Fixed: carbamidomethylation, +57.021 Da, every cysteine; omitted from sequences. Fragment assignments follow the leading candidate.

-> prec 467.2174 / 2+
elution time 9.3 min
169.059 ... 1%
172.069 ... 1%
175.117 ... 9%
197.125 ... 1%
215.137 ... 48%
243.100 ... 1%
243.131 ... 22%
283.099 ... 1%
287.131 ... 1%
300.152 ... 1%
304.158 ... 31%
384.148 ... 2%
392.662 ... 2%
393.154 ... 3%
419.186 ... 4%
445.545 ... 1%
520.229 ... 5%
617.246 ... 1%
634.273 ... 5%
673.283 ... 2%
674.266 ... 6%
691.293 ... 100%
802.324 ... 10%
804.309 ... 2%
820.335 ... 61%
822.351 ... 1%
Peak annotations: 691.293 is y6 | 820.335 is y7 | 215.137 is a2 | 304.158 is y2 | 243.131 is b2 | 802.324 is y7-18 | 175.117 is y1 | 674.266 is y6-17 | 520.229 is y4 | 634.273 is y5 | 419.186 is y3 | 673.283 is y6-18 | 300.152 is b3 | 617.246 is y5-17 | 172.069 is int(GN) | 287.131 is y2-17
Proposed sequence: LEGNTDER [0.70] or IEGNTDER [0.25]
Measured neutral mass: 932.420 Da

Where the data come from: The digest was prepared with trypsin. Precursors were fragmented using HCD; instrument: Orbitrap Exploris 480.